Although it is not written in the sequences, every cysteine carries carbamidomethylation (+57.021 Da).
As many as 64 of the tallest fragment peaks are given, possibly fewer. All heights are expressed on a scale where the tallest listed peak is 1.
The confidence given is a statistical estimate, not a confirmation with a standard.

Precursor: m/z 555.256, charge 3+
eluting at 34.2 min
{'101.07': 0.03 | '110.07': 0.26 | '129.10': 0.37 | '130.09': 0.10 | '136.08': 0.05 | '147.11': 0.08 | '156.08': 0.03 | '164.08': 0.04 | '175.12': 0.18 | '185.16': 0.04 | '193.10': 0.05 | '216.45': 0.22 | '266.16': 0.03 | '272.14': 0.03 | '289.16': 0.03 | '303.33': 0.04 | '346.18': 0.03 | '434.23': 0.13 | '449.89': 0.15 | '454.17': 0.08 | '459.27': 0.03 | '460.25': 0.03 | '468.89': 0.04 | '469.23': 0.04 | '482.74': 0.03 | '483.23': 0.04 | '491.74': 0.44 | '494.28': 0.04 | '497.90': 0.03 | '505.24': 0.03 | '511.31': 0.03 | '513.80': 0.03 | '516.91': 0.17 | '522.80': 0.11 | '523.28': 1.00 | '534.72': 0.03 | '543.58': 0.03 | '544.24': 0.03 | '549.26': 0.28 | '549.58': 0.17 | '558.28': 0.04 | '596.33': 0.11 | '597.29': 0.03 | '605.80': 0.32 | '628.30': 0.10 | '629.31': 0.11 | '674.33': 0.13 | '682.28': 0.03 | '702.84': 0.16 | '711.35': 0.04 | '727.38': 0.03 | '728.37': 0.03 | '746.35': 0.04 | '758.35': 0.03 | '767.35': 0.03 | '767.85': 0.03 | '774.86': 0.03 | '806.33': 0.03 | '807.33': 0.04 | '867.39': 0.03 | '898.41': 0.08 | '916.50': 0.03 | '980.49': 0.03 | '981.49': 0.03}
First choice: N[+0.9840]GSGHIDDRDHLGNR, probability 99%
Modifications: deamidation on N1 | Formula: C65H102N26O26 | Calculated mass: 1662.7459 Da | Explained intensity: 48% | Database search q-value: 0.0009 | Measured neutral mass: 1662.746 Da | Stretches of unproven order: none
What each peak is: y1 175.12, y2 289.16, y3 346.18, y4 459.27, y5 596.33, y6 711.35, y7^2 434.23, y8^2 491.74, y9^2 549.26, y10^2 605.80, y11^2 674.33, y12^2 702.84, y12^3 468.89, y13^2 746.35, y13^3 497.90, y14^2 774.86, y14^3 516.91, b5 454.17, b7 682.28, b10^2 534.72, y2-17 272.14, y8-18^2 482.74, y8-17^2 483.23, y10-17^2 597.29, prec-17^3 549.58, imm H 110.07, y12^3 isotope 469.23

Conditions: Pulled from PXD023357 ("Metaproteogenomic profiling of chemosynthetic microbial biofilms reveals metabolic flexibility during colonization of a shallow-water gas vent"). Sample details: organism: microbial mat metagenome (Epsilon- and Gammaproteobacteria); material: filamentous microbial biofilm; setting: shallow-water marine gas vent, about 3 m depth; extract: total protein, Laemmli buffer and urea, in-gel trypsin digest; method: label-free nanoLC-MS/MS, C18, Q Exactive HF, data-dependent acquisition. Cleaved with trypsin.